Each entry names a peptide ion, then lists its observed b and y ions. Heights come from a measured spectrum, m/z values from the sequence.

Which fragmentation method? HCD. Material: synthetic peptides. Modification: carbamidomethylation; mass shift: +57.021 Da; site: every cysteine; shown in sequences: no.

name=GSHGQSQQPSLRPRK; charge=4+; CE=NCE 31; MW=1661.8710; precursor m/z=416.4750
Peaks
(147.113 6) y1
(277.620 3) b6++
(282.120 4) b3
(285.184 5) y7+++
(339.141 2) b4
(341.649 5) b7++
(378.746 5) y6++
(427.272 100) y7++
(467.200 9) b5
(491.301 32) y8++
(554.232 6) b6
(555.331 4) y9++
(598.847 4) y10++
(682.290 5) b7

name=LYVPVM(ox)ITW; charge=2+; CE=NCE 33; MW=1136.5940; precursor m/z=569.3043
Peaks
(205.097 65) y1
(277.155 100) b2
(306.145 41) y2
(376.223 7) b3
(572.344 8) b5
(719.380 12) b6
(762.385 19) y6
(832.464 5) b7
(861.454 7) y7

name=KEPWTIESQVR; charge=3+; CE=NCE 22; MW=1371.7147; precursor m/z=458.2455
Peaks
(175.119 8) y1
(178.102 4) b3++
(201.627 1) y3++
(245.143 3) y4++
(258.145 2) b2
(271.142 2) b4++
(274.187 6) y2
(309.664 3) y5++
(321.666 4) b5++
(366.206 10) y6++
(378.208 3) b6++
(402.246 6) y3
(442.729 3) b7++
(486.245 1) b8++
(489.278 49) y4
(509.769 2) y8++
(541.277 10) b4
(558.296 5) y9++
(618.321 100) y5
(642.325 58) b5
(731.405 15) y6
(755.409 15) b6
(832.452 1) y7
(884.451 2) b7

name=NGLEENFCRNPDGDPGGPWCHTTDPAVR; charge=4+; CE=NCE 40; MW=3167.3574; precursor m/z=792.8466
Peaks
(172.072 20) b2
(175.119 15) y1
(274.187 1) y2
(285.156 12) b3
(345.224 1) y3
(414.198 1) b4
(442.277 100) y4
(448.733 1) y8++
(528.748 2) y9++
(557.304 2) y5
(658.352 4) y6
(670.314 3) y11++
(698.825 2) y12++
(727.336 2) y13++
(759.400 9) y7
(775.862 9) y14++
(896.458 9) y8
(1056.489 5) y9
(1234.527 1) b10
(1242.568 2) y10
(1339.621 1) y11
(1550.717 1) y14

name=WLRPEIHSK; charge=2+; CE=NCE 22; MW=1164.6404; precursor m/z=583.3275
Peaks
(147.113 17) y1
(234.145 81) y2
(371.204 18) y3
(456.272 18) b3
(466.759 46) b7++
(484.288 43) y4
(510.275 100) b8++
(682.367 56) b5
(710.383 19) y6
(795.451 28) b6
(932.510 77) b7
(1019.542 16) b8

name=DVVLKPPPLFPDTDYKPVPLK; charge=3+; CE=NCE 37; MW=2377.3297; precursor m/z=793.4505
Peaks
(147.113 32) y1
(215.103 90) b2
(260.197 12) y2
(314.171 73) b3
(326.705 6) b6++
(357.250 100) y3
(375.231 15) b7++
(427.255 15) b4
(553.371 38) y5
(555.350 4) b5
(636.845 16) y11++
(652.403 19) b6
(681.466 8) y6
(710.380 5) y12++
(815.448 3) y14++
(844.529 9) y7
(863.974 17) y15++
(912.501 7) y16++
(959.592 14) b9
(1060.604 8) y9
(1175.631 11) y10
(1272.683 28) y11
(1419.752 3) y12
(1419.788 3) b13
(1629.889 3) y14

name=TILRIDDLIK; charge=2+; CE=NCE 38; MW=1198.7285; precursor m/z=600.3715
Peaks
(147.113 21) y1
(215.139 4) b2
(260.197 6) y2
(328.223 1) b3
(373.281 2) y3
(414.235 1) b7++
(484.324 3) b4
(488.308 1) y4
(597.408 1) b5
(712.435 9) b6
(716.419 1) y6
(827.462 100) b7
(872.520 1) y7
(940.546 35) b8
(985.604 2) y8
(1053.630 6) b9

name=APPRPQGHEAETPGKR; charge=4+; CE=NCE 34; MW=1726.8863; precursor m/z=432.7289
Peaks
(169.097 22) b2
(175.119 42) y1
(229.148 27) y4++
(360.235 36) y3
(457.288 100) y4
(485.746 31) b9++
(512.762 9) y9++
(520.606 86) y14+++
(521.265 42) b10++
(552.957 26) y15+++
(558.336 27) y5
(653.829 13) y12++
(687.378 24) y6
(758.416 46) y7
(887.458 36) y8

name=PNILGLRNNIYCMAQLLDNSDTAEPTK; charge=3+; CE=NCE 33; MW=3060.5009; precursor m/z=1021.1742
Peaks
(147.113 12) y1
(212.103 68) b2
(248.160 14) y2
(325.187 45) b3
(345.213 100) y3
(438.271 9) b4
(439.764 1) b8++
(474.256 16) y4
(495.293 2) b5
(496.785 30) b9++
(545.293 12) y5
(553.327 17) b10++
(608.377 2) b6
(634.859 11) b11++
(646.341 21) y6
(714.874 20) b12++
(761.368 9) y7
(764.478 6) b7
(780.395 6) b13++
(815.913 7) b14++
(848.400 11) y8
(878.521 4) b8
(879.943 6) b15++
(936.485 2) b16++
(962.443 19) y9
(992.564 20) b9
(1105.648 25) b10
(1190.554 36) y11
(1268.711 25) b11
(1294.633 1) b23++
(1303.638 18) y12
(1312.626 2) y23++
(1369.168 1) y24++
(1428.742 4) b12
(1431.696 4) y13
(1502.733 5) y14
(1559.782 4) b13
(1630.819 7) b14
(1633.774 2) y15
(1758.878 3) b15
(1793.804 1) y16

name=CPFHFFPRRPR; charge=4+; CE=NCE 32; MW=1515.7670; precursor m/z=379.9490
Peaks
(175.119 35) y1
(214.640 2) y3++
(272.172 19) y2
(276.837 3) y6+++
(325.859 21) y7+++
(341.217 29) y5++
(371.546 87) y8+++
(405.159 9) b3
(414.751 32) y6++
(420.568 26) y9+++
(428.273 2) y3
(452.919 8) y10+++
(488.285 100) y7++
(542.218 2) b4
(556.815 73) y8++
(630.349 48) y9++
(1342.663 2) b10

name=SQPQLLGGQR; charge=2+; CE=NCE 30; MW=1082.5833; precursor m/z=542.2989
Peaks
(175.119 3) y1
(216.098 29) b2
(313.151 1) b3
(360.199 1) y3
(386.227 1) y7++
(417.220 11) y4
(434.754 100) y8++
(441.209 1) b4
(530.305 10) y5
(554.293 2) b5
(643.389 12) y6
(771.447 3) y7
(868.500 50) y8

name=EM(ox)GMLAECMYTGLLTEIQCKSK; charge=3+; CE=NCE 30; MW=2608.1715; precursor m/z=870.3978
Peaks
(147.113 39) y1
(234.145 12) y2
(277.085 18) b2
(334.107 22) b3
(522.270 19) y4
(650.329 29) y5
(763.413 17) y6
(892.456 29) y7
(980.962 44) y16++
(993.503 54) y8
(1016.481 100) y17++
(1073.023 49) y18++
(1106.587 38) y9
(1167.054 44) y20++
(1276.693 38) y11
(1377.741 49) y12

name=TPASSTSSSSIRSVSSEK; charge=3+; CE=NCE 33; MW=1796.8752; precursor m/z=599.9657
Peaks
(147.113 36) y1
(199.108 33) b2
(270.145 15) b3
(276.155 6) y2
(357.177 6) b4
(363.187 6) y3
(444.209 4) b5
(450.219 8) y4
(549.288 3) y5
(581.789 4) b12++
(583.804 12) y11++
(625.305 4) b13++
(627.320 21) y12++
(636.320 5) y6
(677.844 31) y13++
(721.360 52) y14++
(764.876 100) y15++
(800.395 100) y16++
(826.392 3) b17++
(848.921 15) y17++
(992.537 7) y9
(1079.569 9) y10
(1166.601 12) y11
(1253.633 12) y12
(1354.681 6) y13